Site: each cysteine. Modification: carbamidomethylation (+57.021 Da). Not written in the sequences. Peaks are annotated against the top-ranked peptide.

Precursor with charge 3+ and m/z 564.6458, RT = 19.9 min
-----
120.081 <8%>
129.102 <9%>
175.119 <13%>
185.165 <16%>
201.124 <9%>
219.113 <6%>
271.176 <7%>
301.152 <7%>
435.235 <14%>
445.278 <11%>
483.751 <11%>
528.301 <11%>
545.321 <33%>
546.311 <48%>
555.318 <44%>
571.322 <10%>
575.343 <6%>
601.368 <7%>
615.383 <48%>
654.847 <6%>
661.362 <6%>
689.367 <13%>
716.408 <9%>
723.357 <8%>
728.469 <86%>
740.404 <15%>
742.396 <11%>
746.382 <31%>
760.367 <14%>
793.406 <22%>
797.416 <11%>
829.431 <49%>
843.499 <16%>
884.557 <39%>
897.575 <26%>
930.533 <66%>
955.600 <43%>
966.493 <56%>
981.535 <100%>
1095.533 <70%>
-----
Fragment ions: [(175.119, "y1"), (435.235, "y3"), (742.396, "y6"), (829.431, "y7"), (966.493, "y8"), (483.751, "y8^2"), (1095.533, "y9"), (185.165, "a2")]
Shortlist:
1. VITALVEHSGHIPYR | 90%
Theoretical neutral mass: 1690.9155 Da
Mass error: +0.0 ppm
Explained intensity: 24%
Backbone bonds with an ion: 6 of 14
Measured neutral mass: 1690.916 Da

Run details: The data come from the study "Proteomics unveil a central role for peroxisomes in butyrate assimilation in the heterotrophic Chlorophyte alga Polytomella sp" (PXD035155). The sample analysed here came from Polytomella sp. SAG 198.80. The protease here was trypsin. Run on Q Exactive HF.